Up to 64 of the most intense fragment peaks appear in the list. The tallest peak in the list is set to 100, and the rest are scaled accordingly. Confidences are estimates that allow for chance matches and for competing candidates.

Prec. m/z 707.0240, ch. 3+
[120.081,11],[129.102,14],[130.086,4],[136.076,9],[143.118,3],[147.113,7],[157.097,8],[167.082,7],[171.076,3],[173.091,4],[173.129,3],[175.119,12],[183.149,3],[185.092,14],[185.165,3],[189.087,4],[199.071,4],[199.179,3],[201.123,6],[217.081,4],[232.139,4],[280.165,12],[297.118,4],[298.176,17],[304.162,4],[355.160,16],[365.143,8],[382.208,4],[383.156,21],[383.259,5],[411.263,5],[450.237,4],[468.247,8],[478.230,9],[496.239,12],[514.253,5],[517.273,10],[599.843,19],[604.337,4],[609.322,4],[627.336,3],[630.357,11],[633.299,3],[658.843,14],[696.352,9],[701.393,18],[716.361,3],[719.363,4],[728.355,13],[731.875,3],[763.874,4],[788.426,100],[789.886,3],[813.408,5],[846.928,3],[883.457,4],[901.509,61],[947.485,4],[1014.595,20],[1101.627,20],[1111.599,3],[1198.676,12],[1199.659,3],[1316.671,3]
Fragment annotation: 175.119 is y1+ +R; 604.337 is y5+; 719.363 is y6+ +D; 947.485 is y8+ +DL; 1316.671 is y12+; 658.843 is y12++; 716.361 is y13++ +D; 789.886 is y14++ +F; 297.118 is b4-H2O+; 173.091 is a2+; 120.081 is immonium F
Suggested sequence: EAGGLIFDPSGKDLDITSQR
Confidence: probable, 90%
Modified residues: none; Precursor mass error: -4.3 ppm; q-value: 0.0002; Observed mass: 2118.050 Da
Probably mixed in: ESPSLISALNVER/2 at m/z 707.88, with 217.081 is b2+; 304.162 is y2+; 517.273 is y4+; 627.336 is b6+; 630.357 is y5+; 701.393 is y6+; 788.426 is y7+; 901.509 is y8+; 1014.595 is y9+; 1101.627 is y10+; 1111.599 is b11+; 1198.676 is y11+

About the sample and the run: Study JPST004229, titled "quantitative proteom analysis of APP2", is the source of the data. Sample: Arabidopsis thaliana. The enzyme used for digestion was trypsin. Run on Orbitrap Exploris 480, fragmented with HCD.